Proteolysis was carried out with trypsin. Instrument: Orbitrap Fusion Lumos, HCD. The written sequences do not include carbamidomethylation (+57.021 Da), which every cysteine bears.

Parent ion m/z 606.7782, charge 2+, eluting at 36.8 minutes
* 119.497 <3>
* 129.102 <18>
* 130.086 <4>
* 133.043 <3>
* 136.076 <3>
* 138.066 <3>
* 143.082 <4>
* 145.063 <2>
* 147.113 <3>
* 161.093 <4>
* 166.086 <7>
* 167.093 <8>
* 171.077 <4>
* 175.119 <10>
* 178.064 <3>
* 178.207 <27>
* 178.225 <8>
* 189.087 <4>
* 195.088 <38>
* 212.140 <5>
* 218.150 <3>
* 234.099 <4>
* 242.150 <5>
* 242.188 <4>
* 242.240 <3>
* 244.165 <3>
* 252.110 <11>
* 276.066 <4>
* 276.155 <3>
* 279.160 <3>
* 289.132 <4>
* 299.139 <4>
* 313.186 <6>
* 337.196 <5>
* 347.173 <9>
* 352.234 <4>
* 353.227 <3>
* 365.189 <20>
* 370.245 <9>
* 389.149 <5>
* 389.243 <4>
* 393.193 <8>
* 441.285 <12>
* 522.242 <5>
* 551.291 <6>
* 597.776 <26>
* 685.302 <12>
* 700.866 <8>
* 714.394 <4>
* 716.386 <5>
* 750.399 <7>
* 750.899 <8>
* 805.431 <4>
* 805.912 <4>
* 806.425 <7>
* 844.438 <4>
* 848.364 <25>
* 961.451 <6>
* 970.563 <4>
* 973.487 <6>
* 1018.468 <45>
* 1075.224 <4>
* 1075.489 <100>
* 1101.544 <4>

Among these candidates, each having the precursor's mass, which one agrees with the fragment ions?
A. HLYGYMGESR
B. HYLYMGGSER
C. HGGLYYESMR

Answer: C, HGGLYYESMR.

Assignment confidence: almost certain
Annotated peaks:
- 1075.489: y9
- 1018.468: y8
- 195.088: b2
- 597.776: precursor-18^2
- 848.364: y6
- 685.302: y5
- 252.110: b3
- 175.119: y1
- 167.093: a2
- 393.193: y3
- 961.451: y7
- 522.242: y4
- 234.099: b3-18
- 289.132: y2-17
- 136.076: imm. Y